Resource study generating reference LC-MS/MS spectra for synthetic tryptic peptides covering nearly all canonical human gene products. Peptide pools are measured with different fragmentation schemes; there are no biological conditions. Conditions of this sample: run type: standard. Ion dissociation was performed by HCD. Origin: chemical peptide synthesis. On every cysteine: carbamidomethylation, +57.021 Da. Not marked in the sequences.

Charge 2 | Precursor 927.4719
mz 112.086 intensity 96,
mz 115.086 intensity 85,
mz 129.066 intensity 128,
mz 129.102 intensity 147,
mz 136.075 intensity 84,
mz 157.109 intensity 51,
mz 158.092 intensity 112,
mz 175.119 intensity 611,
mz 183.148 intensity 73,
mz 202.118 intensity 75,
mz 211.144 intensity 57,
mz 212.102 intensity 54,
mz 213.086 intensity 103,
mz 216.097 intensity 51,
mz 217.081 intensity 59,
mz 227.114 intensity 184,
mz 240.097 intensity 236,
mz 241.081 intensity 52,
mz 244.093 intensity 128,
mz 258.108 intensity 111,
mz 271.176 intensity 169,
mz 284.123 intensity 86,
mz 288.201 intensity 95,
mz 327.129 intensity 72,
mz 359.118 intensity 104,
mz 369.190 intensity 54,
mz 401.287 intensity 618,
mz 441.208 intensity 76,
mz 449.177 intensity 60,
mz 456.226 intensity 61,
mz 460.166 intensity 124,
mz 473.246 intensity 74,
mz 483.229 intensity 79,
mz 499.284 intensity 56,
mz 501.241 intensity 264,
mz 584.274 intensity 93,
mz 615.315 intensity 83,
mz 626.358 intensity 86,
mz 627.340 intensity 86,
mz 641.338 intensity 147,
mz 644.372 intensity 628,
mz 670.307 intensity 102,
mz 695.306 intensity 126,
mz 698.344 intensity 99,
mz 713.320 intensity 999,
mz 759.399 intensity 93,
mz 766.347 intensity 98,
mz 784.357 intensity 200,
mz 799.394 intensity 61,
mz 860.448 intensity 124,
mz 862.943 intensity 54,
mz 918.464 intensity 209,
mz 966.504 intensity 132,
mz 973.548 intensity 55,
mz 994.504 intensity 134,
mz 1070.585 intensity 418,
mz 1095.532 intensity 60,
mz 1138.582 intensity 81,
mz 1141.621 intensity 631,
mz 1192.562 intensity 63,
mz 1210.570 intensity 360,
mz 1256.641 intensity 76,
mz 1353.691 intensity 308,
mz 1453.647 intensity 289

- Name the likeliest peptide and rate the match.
  1. EQSRPDAPITDQDILR - near certain, 99%

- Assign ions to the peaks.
  m/z 713.320: b(6)
m/z 1141.621: y(10)
m/z 644.372: y(5)
m/z 401.287: y(3)
m/z 175.119: y(1)
m/z 1070.585: y(9)
m/z 1210.570: b(11)
m/z 1353.691: y(12)
m/z 1453.647: b(13)
m/z 501.241: b(4)
m/z 240.097: b(2)-H2O
m/z 918.464: p-H2O++
m/z 784.357: b(7)
m/z 271.176: y(2)-NH3
m/z 994.504: b(9)
m/z 966.504: a(9)
m/z 244.093: int DQ
m/z 695.306: b(6)-H2O
m/z 860.448: y(7)
m/z 460.166: int TDQD
m/z 158.092: y(1)-NH3
m/z 258.108: b(2)
m/z 359.118: int DQD
m/z 213.086: int PD
m/z 670.307: int PITDQD
m/z 766.347: b(7)-H2O
m/z 112.086: immonium R-NH3
m/z 288.201: y(2)
m/z 759.399: y(6)
m/z 284.123: int PDA
m/z 626.358: y(5)-H2O
m/z 627.340: y(5)-NH3
m/z 483.229: b(4)-H2O
m/z 441.208: b(8)++
m/z 1256.641: y(11)
m/z 473.246: a(4)
m/z 183.148: int PI-CO
m/z 327.129: b(3)-H2O
m/z 1192.562: b(11)-H2O
m/z 1095.532: b(10)
m/z 217.081: int TD
m/z 211.144: int PI
m/z 499.284: y(4)-NH3
m/z 369.190: int RPD
m/z 862.943: y(15)++
m/z 241.081: b(2)-NH3
m/z 216.097: int QS
m/z 157.109: y(1)-H2O

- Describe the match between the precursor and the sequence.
  Since the calculated m/z is 927.4712, the error works out to +0.7 ppm.

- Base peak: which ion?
  m/z 713.320 corresponds to b(6), i.e. the first 6 residues (EQSRPD), charge 1+.